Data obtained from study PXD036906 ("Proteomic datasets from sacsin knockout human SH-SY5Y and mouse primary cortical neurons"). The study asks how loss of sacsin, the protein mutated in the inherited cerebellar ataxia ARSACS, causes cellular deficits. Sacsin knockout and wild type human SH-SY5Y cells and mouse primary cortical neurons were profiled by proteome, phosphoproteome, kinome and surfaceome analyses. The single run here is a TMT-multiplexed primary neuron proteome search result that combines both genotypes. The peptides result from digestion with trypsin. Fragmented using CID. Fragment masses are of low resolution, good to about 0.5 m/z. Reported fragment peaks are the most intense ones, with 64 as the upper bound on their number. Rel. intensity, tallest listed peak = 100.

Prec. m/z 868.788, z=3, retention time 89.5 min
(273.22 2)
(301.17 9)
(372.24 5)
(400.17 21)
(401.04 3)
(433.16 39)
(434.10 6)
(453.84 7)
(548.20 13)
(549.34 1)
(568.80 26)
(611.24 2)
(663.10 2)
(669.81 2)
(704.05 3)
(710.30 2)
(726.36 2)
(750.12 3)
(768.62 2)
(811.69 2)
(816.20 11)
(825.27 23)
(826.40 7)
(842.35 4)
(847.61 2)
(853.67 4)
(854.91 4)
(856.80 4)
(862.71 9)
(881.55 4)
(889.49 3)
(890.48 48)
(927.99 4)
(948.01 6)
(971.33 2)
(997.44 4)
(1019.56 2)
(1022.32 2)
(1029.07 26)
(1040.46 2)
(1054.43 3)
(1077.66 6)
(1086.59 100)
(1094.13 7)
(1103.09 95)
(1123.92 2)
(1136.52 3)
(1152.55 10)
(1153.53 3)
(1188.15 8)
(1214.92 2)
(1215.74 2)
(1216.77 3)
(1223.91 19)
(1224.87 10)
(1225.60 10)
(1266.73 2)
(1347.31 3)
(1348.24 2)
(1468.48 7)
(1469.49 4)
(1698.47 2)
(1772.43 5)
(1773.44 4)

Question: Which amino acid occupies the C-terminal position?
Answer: Lysine [K].

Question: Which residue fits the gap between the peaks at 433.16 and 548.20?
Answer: The match is aspartate (D): gap 115.04, residue mass 115.03.

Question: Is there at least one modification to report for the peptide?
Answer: Yes, specifically a TMT 6/10/11-plex tag on the N-terminus and a TMT 6/10/11-plex tag on K21.

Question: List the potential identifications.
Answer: (+229.16)-AVPNVDAGSIISDTERSDDGK(+229.16) - 0.99

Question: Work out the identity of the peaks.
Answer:
433.16 → y2
548.20 → y3
453.84 → y6++
669.81 → y10++
890.48 → y15++
948.01 → y16++
997.44 → y17++
1054.43 → y18++
1103.09 → y19++
1152.55 → y20++
301.17 → b1
400.17 → b2
611.24 → b4
710.30 → b5
825.27 → b6
1040.46 → b9
1266.73 → b11
927.99 → b16++
1029.07 → b18++
1086.59 → b19++
372.24 → a2
862.71 → precursor-H2O+++
401.04 → b2 isotope
434.10 → y2 isotope
549.34 → y3 isotope

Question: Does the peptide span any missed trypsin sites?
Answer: 1, located after R16.

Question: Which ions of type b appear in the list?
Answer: b1, b2, b4, b5, b6, b9, b11, b16, b18 and b19.